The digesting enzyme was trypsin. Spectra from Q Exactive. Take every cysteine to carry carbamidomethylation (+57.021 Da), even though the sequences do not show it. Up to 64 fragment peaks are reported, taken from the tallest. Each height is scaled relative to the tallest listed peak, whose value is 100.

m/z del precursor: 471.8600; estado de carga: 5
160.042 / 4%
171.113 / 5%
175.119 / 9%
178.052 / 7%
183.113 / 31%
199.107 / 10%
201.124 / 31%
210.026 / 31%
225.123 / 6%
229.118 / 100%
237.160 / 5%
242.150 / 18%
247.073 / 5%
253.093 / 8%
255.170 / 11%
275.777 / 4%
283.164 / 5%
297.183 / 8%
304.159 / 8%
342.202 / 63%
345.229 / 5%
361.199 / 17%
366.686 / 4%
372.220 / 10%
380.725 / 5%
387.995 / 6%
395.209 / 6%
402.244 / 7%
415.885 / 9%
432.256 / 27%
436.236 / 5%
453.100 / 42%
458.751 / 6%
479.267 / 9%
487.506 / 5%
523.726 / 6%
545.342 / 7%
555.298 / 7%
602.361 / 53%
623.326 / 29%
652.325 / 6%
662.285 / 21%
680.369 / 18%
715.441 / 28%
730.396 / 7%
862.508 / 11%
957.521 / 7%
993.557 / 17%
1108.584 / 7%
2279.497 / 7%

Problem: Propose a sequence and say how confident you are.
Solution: LQVADNKEVLHDMFLGLKER (probable)

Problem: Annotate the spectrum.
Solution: y1 (175.119), b2-17 (225.123), b2 (242.150), y2 (304.159), internal-EVL (342.202), y10^3+ (415.885), y3 (432.256), y4 (545.342), y5 (602.361), y10^2+ (623.326), y6 (715.441), y7 (862.508), y8 (993.557), y9 (1108.584)

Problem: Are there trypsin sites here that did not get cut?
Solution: Yes, 2; the enzyme did not cut after K7 and K18.